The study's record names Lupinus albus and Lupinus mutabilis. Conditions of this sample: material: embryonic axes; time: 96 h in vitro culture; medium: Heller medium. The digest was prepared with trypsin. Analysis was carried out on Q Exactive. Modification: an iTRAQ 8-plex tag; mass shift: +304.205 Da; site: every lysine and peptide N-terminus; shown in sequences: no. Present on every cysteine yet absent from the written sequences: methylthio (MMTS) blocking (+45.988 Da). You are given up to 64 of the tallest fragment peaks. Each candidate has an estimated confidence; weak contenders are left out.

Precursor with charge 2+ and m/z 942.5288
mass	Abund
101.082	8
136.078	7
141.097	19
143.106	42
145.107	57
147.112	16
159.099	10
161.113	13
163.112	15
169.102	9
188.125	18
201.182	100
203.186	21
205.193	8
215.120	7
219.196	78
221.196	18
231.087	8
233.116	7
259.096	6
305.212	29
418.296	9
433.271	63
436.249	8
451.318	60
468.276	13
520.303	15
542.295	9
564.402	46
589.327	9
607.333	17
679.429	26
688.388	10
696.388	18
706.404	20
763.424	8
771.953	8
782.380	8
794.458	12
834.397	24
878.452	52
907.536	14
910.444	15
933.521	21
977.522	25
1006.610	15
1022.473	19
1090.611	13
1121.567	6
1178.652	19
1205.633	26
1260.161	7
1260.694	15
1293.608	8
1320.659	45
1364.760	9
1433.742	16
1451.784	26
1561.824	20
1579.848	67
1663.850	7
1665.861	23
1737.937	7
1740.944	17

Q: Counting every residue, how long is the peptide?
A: 12 residues.

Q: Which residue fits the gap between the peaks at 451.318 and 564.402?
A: The difference is 113.084, which corresponds to leucine or isoleucine (L/I), residue mass 113.084.

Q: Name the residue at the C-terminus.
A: K, lysine.

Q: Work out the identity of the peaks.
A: 451.318: y1+ +K, 564.402: y2+ +L, 679.429: y3+ +D, 794.458: y4+ +D, 907.536: y5+ +L, 1006.610: y6+ +V, 1178.652: y8+ +GD, 1364.760: y10+ +SV, 1451.784: y11+ +S, 433.271: b1+ +Q, 520.303: b2+ +S, 607.333: b3+ +S, 706.404: b4+ +V, 763.424: b5+ +G, 878.452: b6+ +D, 977.522: b7+ +V, 1090.611: b8+ +L, 1205.633: b9+ +D, 1320.659: b10+ +D, 1433.742: b11+ +L, 1260.694: y9-NH3+, 589.327: b3-H2O+, 688.388: b4-H2O+, 933.521: parent-H2O++, 305.212: whole tag

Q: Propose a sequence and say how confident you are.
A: QSSVGDVLDDLK - 0.99